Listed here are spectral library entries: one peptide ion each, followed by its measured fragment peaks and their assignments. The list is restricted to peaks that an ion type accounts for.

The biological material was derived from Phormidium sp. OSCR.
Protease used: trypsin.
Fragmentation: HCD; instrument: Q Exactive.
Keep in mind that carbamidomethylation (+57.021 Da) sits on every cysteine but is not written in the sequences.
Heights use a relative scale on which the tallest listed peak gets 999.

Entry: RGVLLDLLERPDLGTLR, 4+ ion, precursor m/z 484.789
157.108[52] "y1-H2O"
158.092[58] "y1-NH3"
175.119[999] "y1"
271.176[190] "y2-NH3"
288.202[387] "y2"
313.197[177] "b3"
342.199[52] "int(LLD)"
398.286[287] "a4"
426.282[697] "b4"
464.276[90] "y8²⁺"
511.367[81] "a5"
528.792[429] "y9²⁺"
539.364[230] "b5"
559.356[253] "y5"
585.335[639] "y10²⁺"
641.877[256] "y11²⁺"
699.392[286] "y12²⁺"
767.481[82] "b7"
771.435[172] "y7"
Reliability: almost certain, 99%

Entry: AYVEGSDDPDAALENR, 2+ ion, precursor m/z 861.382
136.075[354] "immonium Y"
175.118[146] "y1"
201.123[217] "int(VE-CO)"
207.113[749] "a2"
229.118[225] "int(VE)"
235.107[999] "b2"
235.143[39] "int(YV-CO)"
243.134[44] "int(LE)"
263.138[26] "int(YV)"
272.133[40] "y2-NH3"
286.139[44] "int(VEG)"
289.160[324] "y2"
314.170[30] "int(ALE)"
334.176[312] "b3"
392.183[31] "int(YVE)"
418.204[226] "y3"
463.216[46] "b4"
531.290[221] "y4"
602.327[167] "y5"
673.364[268] "y6"
788.375[35] "y7"
885.442[991] "y8"
1000.468[223] "y9"
1115.501[199] "y10"
1202.524[126] "y11"
1259.546[544] "y12"
1370.576[46] "y13-H2O"
1388.585[229] "y13"
1487.643[97] "y14"
Reliability: almost certain, 99%

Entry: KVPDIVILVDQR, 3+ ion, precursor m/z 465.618
101.071[15] "immonium Q"
112.087[13] "immonium R-NH3"
158.092[45] "y1-NH3"
175.119[173] "y1"
185.165[111] "int(IV-CO)"
199.180[127] "int(IL-CO)"
200.175[30] "a2"
201.123[52] "int(DI-CO)"
213.087[113] "int(PD)"
213.159[58] "int(IV)"
227.176[43] "int(IL)"
228.171[16] "b2"
229.118[12] "int(DI)"
285.166[36] "y2-H2O"
286.150[64] "y2-NH3"
303.177[999] "y2"
326.171[311] "int(PDI)"
401.178[18] "y3-NH3"
418.203[203] "y3"
425.239[361] "int(VPDI)"
440.251[64] "b4"
500.247[11] "y4-NH3"
517.271[434] "y4"
525.338[48] "a5"
535.324[13] "b5-H2O"
536.312[41] "b5-NH3"
538.321[96] "b10-NH3²⁺"
553.334[230] "b5"
613.332[15] "y5-NH3"
624.407[91] "a6"
630.356[445] "y5"
634.391[16] "b6-H2O"
635.375[33] "b6-NH3"
652.402[277] "b6"
737.491[36] "a7"
743.439[262] "y6"
765.486[141] "b7"
842.504[14] "y7"
Reliability: almost certain, 99%